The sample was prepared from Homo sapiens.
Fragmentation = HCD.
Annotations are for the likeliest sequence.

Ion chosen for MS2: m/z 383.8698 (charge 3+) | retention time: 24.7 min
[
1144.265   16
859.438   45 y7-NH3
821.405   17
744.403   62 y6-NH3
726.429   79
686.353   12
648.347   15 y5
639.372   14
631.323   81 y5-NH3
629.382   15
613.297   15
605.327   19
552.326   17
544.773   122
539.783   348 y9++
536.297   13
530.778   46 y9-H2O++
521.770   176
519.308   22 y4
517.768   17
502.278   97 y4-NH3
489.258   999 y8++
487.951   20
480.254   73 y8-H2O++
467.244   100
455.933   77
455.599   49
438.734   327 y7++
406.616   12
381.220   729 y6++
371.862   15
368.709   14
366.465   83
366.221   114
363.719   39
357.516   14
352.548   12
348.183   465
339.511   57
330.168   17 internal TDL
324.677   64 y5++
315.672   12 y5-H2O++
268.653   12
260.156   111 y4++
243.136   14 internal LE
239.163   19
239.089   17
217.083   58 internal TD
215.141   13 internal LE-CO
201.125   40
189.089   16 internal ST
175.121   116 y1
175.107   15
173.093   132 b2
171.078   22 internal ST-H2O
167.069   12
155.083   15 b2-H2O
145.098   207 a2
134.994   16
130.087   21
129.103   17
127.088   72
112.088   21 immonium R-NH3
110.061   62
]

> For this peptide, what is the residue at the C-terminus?
Arginine [R].

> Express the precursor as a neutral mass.
Taking the proton mass 1.00728 off the m/z and then multiplying by 3 gives 1148.588 Da.

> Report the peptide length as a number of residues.
Its length is 10 residues.

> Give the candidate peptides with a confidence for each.
ATTDLESTRR, firm, 99%

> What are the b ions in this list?
b2.